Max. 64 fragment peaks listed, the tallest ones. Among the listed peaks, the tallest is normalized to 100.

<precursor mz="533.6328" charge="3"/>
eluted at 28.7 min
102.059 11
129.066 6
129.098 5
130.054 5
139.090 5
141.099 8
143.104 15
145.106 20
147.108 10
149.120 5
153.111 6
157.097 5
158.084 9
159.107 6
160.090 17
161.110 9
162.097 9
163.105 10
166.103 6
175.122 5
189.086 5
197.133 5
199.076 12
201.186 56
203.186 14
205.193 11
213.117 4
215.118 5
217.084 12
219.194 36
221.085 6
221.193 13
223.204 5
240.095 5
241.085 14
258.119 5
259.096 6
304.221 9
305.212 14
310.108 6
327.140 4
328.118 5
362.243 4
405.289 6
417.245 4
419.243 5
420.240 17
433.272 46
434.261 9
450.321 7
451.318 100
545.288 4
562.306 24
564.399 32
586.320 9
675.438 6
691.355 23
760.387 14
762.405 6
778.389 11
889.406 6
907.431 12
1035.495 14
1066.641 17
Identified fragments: y1 = 451.318; b1 = 433.272; y2 = 564.399; b2 = 562.306; b3 = 691.355; b6 = 1035.495; b4-H2O = 760.387; tag ion = 305.212; b5 = 907.431; b4 = 778.389; y3-NH3 = 675.438; b2-NH3 = 545.288
Rank 1: [iTRAQ8plex]-QEESEQIK[iTRAQ8plex] (confidence 0.99)
Modifications: an iTRAQ 8-plex tag on the N-terminus and an iTRAQ 8-plex tag on K8; Theoretical neutral mass: 1597.8773 Da; Precursor error: -0.4 ppm; Cleavages seen: 7 of 7; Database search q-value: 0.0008; Measured neutral mass: 1597.877 Da; Order taken from the database: none

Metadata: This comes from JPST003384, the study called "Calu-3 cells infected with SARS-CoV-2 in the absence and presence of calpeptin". Taxon: Homo sapiens. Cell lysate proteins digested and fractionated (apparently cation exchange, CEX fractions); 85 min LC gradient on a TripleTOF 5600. Conditions of this sample: strain: Calu-3; material: cells. Proteins were subjected to digestion with trypsin. Note that the instrument was TripleTOF 5600.